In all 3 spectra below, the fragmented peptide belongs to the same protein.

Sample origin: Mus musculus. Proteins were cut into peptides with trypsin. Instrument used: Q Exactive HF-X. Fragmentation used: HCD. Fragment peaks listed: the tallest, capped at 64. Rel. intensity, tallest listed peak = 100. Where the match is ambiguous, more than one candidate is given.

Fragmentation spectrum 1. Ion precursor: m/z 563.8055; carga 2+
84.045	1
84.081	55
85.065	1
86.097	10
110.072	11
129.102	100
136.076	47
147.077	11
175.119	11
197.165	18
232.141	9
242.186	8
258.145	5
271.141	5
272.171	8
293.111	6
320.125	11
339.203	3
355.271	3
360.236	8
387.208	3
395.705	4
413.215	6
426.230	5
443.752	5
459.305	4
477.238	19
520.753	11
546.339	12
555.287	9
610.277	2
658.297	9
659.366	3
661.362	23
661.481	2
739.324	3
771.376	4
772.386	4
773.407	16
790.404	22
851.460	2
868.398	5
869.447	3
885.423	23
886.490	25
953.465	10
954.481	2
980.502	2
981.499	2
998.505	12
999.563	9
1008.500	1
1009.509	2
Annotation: 413.22 -> y3, 658.30 -> y5, 771.38 -> y6, 885.42 -> y7, 998.51 -> y8, 242.19 -> b2, 851.46 -> b7, 426.23 -> b7^2, 980.50 -> b8, 129.10 -> y1-H2O, 258.15 -> y2-H2O, 868.40 -> y7-NH3, 981.50 -> y8-NH3, 339.20 -> b3-NH3, 555.29 -> precursor-NH3^2, 84.05 -> imm(E-H2O), 84.08 -> imm(K-NH3), 86.10 -> imm(L/I), 110.07 -> imm(H)
Likeliest peptide: KINIMNHEK (secure, 99%)
Likely interfering peptide: KIINQMKPR/2 at m/z 564.34, with 175.12 -> y1, 272.17 -> y2, 355.27 -> b3, 659.37 -> y5, 773.41 -> y6, 886.49 -> y7

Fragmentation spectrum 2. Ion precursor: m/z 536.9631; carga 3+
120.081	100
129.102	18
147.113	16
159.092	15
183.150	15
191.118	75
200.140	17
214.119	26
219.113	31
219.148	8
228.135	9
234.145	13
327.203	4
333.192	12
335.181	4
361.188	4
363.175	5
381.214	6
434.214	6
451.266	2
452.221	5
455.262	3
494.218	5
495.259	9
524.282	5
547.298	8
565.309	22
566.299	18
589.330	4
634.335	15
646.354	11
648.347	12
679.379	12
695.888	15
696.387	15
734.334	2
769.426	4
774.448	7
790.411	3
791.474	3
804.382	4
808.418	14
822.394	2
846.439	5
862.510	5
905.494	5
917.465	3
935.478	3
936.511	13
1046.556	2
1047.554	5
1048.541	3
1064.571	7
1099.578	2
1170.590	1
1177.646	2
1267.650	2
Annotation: 147.11 -> y1, 234.15 -> y2, 381.21 -> y3, 495.26 -> y4, 566.30 -> y5, 679.38 -> y6, 808.42 -> y7, 936.51 -> y8, 1064.57 -> y9, 1177.65 -> y10, 589.33 -> y10^2, 646.35 -> y11^2, 695.89 -> y12^2, 769.43 -> y13^2, 219.11 -> b2, 129.10 -> y1-H2O, 790.41 -> y7-H2O, 1046.56 -> y9-H2O, 1047.55 -> y9-NH3, 524.28 -> y9-NH3^2, 191.12 -> a2, 200.14 -> internal NI-CO, 214.12 -> internal VN, 228.14 -> internal NI, 327.20 -> internal VNI, 361.19 -> internal FVN, 455.26 -> internal VNIQ, 120.08 -> imm(F), 696.39 -> y12^2 isotope
Likeliest peptide: AFVNIQKELANFSK (secure, 99%)

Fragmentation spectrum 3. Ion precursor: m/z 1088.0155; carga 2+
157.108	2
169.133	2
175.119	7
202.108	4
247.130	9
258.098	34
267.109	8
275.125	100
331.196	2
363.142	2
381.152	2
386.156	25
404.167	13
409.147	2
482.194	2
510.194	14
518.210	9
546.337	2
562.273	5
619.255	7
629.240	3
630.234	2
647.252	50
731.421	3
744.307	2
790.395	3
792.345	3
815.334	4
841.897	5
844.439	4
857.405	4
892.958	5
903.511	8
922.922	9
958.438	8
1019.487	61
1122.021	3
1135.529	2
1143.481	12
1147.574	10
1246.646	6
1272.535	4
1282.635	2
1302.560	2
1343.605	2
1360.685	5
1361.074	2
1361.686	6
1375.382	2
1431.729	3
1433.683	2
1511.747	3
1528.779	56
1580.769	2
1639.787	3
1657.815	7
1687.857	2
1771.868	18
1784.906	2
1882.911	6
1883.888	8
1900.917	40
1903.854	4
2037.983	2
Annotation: 331.20 -> y3, 731.42 -> y6, 903.51 -> y8, 1147.57 -> y10, 1246.65 -> y11, 1360.69 -> y12, 1431.73 -> y13, 1528.78 -> y14, 1657.82 -> y15, 1771.87 -> y16, 1900.92 -> y17, 2037.98 -> y18, 1019.49 -> y18^2, 275.13 -> b2, 404.17 -> b3, 518.21 -> b4, 647.25 -> b5, 744.31 -> b6, 815.33 -> b7, 1143.48 -> b10, 1272.54 -> b11, 857.41 -> b15^2, 922.92 -> b16^2, 958.44 -> b17^2, 1511.75 -> y14-NH3, 1639.79 -> y15-H2O, 1882.91 -> y17-H2O, 1883.89 -> y17-NH3, 386.16 -> b3-H2O, 629.24 -> b5-H2O, 630.23 -> b5-NH3, 792.35 -> b14-NH3^2, 247.13 -> a2, 619.26 -> a5, 267.11 -> internal HE, 363.14 -> internal HEN-H2O, 381.15 -> internal HEN, 510.19 -> internal HENE, 1361.69 -> y12 isotope
Likeliest peptide: HHENEPANVDEATRLMAQL (secure, 99%)

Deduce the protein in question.
Ribosomal biogenesis factor (Rbis, Q0VG62).

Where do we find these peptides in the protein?
KINIMNHEK (38-46), AFVNIQKELANFSK (53-66), HHENEPANVDEATRLMAQL (79-97).

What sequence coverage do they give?
That is 42 of 97 residues, so 43%.